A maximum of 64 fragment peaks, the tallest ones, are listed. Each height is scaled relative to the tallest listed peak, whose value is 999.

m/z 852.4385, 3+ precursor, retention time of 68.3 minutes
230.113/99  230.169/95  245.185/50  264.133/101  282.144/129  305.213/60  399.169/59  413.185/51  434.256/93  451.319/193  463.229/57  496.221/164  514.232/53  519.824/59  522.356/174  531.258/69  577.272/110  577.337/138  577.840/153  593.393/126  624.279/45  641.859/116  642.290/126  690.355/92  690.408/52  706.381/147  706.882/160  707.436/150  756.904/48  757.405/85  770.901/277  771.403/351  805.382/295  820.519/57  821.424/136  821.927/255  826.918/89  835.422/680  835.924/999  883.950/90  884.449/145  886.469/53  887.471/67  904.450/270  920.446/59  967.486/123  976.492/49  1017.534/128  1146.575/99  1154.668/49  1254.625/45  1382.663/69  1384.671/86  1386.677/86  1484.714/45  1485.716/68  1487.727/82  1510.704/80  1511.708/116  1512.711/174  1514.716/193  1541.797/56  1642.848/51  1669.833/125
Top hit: [TMTpro]-ETAK[TMTpro]DEEEEPPSMTQLL (99%)
Monoisotopic mass: 2554.2969 Da
Error: -1.3 ppm
Matched intensity: 50%
Backbone bonds with an ion: 9 of 16
Species: Homo sapiens
Annotated peaks:
mz,ion
835.924,b9^2 M+1
835.422,b9^2
771.403,y7-H2O
770.901,b8^2
706.882,b7^2 M+1
577.840,b5^2 M+1
706.381,b7^2
884.449,b10^2 M+1
577.337,b5^2
282.144,int(PPS)
642.290,int(PPSMTQ)
1669.833,b9
967.486,b12-NH3^2
641.859,b6^2
264.133,int(PPS-H2O)
434.256,b1
883.950,b10^2
305.213,cleaved tag
519.824,b4^2
514.232,int(PPSMT)
886.469,y8
413.185,int(PPSM)
245.185,y2

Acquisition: Organism of origin: Homo sapiens. Conditioned medium (secretome) of IMR-90 fibroblasts; trypsin digestion, TMT labelling, pooling and fractionation; LC-MS/MS on an Orbitrap Fusion Lumos. Recorded for this sample: strain: IMR-90; material: lung fibroblast culture supernatant (secretome); method: TMT multiplexed, Orbitrap Fusion Lumos; extract: tryptic peptides. The protease used was trypsin.